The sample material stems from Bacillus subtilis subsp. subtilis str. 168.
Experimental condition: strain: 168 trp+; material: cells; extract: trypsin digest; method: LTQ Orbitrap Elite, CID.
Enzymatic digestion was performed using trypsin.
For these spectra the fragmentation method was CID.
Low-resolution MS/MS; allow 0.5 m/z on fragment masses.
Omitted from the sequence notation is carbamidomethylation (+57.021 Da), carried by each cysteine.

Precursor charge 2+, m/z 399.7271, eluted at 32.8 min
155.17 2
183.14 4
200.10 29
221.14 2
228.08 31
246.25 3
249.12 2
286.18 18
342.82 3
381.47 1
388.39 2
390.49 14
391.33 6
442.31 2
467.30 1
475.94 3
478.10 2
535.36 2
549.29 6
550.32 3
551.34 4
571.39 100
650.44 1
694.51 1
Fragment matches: y2 +AR at 246.25 | y5 +PEV at 571.39 | y5²⁺ at 286.18 | y6²⁺ +L at 342.82 | b2 +NL at 228.08 | a2 at 200.10 | precursor-H2O²⁺ at 390.49
Candidate peptides:
#1 NLPEVAR (95%)
Modifications: none
Formula: C34H59N11O11
Calculated mass: 797.4396 Da
Mass error: +0.1 ppm
Bond coverage: 3 of 6
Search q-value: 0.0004
Species: Bacillus subtilis
Precursor neutral mass: 797.440 Da
Order not fixed by the main ion series: P3-V5, A6-R7